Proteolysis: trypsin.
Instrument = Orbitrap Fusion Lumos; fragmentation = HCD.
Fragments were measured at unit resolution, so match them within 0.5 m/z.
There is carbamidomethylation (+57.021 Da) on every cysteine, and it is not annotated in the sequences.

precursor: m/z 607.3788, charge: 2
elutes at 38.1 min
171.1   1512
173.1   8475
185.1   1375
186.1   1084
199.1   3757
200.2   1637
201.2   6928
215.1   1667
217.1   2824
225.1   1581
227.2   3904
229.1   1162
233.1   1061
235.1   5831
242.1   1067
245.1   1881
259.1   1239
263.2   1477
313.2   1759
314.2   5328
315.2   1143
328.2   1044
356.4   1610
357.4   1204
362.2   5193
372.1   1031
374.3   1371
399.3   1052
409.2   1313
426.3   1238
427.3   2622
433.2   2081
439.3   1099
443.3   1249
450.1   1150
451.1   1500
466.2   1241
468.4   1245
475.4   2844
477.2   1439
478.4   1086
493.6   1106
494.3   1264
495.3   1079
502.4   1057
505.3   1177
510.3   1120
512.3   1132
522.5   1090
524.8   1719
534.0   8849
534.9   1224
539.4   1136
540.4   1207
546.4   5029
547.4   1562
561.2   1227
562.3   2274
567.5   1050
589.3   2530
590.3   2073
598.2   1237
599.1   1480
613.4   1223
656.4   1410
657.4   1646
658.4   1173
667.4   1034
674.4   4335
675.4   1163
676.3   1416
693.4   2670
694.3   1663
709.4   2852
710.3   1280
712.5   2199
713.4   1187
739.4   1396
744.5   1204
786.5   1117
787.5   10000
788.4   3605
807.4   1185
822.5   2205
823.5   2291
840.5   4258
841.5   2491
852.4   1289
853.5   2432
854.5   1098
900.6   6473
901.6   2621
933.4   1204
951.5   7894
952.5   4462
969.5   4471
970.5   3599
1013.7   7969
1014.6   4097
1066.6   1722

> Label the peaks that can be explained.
{"173.1": "a_2", "201.2": "b_2", "314.2": "b_3", "362.2": "y_3", "399.3": "a_4", "409.2": "b_4-H2O", "427.3": "b_4", "475.4": "y_4", "540.4": "b_5", "546.4": "y_5", "547.4": "y_5 isotope", "656.4": "y_6-H2O", "657.4": "y_6-NH3", "674.4": "y_6", "675.4": "y_6 isotope", "739.4": "b_7", "787.5": "y_7", "788.4": "y_7 isotope", "900.6": "y_8", "901.6": "y_8 isotope", "1013.7": "y_9", "1014.6": "y_9 isotope"}

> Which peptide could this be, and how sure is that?
#1 TVLLLQAISQK (confidence 0.99)

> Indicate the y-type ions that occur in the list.
y3, y4, y5, y6, y7, y8 and y9.

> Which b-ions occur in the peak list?
b2, b3, b4, b5 and b7.